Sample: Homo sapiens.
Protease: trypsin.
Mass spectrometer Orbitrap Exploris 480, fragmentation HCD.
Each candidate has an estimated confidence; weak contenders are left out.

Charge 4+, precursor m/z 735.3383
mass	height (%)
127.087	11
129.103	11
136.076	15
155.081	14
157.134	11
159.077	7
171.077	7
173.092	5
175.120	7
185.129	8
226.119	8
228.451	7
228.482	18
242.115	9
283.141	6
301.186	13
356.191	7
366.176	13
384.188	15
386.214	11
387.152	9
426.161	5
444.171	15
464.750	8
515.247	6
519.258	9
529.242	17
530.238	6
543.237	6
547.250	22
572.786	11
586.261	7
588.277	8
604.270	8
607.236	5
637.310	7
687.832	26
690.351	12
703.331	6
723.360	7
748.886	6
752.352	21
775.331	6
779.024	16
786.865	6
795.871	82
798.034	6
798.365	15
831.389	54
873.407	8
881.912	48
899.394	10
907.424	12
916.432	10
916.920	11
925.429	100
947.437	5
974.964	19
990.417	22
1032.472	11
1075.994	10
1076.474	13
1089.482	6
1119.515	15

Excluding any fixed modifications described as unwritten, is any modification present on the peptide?
Negative.

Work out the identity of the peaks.
175.120 [y(1)]; 386.214 [y(3)]; 464.750 [y(7)++]; 572.786 [y(9)++]; 637.310 [y(10)++]; 687.832 [y(11)++]; 752.352 [y(12)++]; 795.871 [y(13)++]; 831.389 [y(14)++]; 881.912 [y(15)++]; 588.277 [y(15)+++]; 925.429 [y(16)++]; 974.964 [y(17)++]; 1032.472 [y(18)++]; 1075.994 [y(19)++]; 1119.515 [y(20)++]; 779.024 [y(21)+++]; 798.034 [y(22)+++]; 159.077 [b(2)]; 384.188 [b(5)]; 547.250 [b(6)]; 604.270 [b(7)]; 990.417 [b(11)]; 1089.482 [b(12)]; 786.865 [y(13)-H2O++]; 873.407 [y(15)-NH3++]; 916.432 [y(16)-H2O++]; 916.920 [y(16)-NH3++]; 366.176 [b(5)-H2O]; 529.242 [b(6)-H2O]; 586.261 [b(7)-H2O]; 356.191 [a(5)]; 519.258 [a(6)]; 127.087 [internal GP-CO]; 155.081 [internal GP]; 173.092 [internal TA]; 226.119 [internal GPA]; 242.115 [internal GPS]; 283.141 [internal GGPA]; 387.152 [internal PSSD]; 136.076 [imm. Y]; 798.365 [y(22)+++ iso1]

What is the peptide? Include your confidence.
TGGPAYGPSSDVSTASETESEKREEPNR [99%]

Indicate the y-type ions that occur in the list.
y1, y3, y7, y9, y10, y11, y12, y13, y14, y15, y16, y17, y18, y19, y20, y21 and y22.